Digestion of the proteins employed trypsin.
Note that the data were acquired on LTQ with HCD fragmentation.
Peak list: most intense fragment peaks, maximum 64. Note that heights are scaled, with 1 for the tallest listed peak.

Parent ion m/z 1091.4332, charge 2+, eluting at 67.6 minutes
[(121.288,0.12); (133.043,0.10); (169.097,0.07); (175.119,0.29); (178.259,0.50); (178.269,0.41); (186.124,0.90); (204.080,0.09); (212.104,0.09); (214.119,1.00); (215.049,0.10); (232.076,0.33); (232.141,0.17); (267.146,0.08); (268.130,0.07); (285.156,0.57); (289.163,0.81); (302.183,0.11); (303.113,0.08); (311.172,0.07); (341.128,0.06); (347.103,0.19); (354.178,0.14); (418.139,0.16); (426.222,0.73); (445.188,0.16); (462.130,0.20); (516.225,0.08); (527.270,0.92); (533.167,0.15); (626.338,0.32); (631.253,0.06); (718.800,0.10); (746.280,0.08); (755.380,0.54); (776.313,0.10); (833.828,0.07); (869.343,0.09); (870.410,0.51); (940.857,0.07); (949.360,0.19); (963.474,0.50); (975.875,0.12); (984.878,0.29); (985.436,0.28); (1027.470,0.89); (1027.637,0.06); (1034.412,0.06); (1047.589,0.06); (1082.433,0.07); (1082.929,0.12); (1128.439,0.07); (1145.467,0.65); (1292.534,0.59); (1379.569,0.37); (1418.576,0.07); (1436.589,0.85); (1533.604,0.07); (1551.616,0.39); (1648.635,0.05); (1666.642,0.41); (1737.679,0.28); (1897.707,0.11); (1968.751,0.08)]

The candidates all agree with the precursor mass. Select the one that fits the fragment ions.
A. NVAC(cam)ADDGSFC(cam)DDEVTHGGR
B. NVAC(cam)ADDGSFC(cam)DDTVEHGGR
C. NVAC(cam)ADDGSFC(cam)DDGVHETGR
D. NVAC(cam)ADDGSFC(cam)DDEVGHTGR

Option A, NVAC(cam)ADDGSFC(cam)DDEVTHGGR. b and y ions matched to peaks: 32 for A, 30 for B, 28 for C and 30 for D.

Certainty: 0.99
Matched peaks: 175.12 y1+, 232.14 y2+, 289.16 y3+, 426.22 y4+, 527.27 y5+, 626.34 y6+, 755.38 y7+, 870.41 y8+, 985.44 y9+, 1145.47 y10+, 1292.53 y11+, 1379.57 y12+, 1436.59 y13+, 718.80 y13++, 1551.62 y14+, 776.31 y14++, 1666.64 y15+, 833.83 y15++, 1737.68 y16+, 869.34 y16++, 1897.71 y17+, 949.36 y17++, 1968.75 y18+, 984.88 y18++, 1034.41 y19++, 214.12 b2+, 285.16 b3+, 445.19 b4+, 516.23 b5+, 631.25 b6+, 746.28 b7+, 975.88 b18++, 1128.44 y10-NH3+, 1418.58 y13-H2O+, 1533.60 y14-H2O+, 1648.64 y15-H2O+, 267.15 b3-H2O+, 268.13 b3-NH3+, 186.12 a2+, 1082.43 p-H2O++, 1082.93 p-NH3++, 204.08 int(AC(cam)-CO), 232.08 int(AC(cam)), 303.11 int(AC(cam)A), 347.10 int(C(cam)AD), 418.14 int(AC(cam)AD), 462.13 int(C(cam)ADD), 133.04 Imm-C(cam)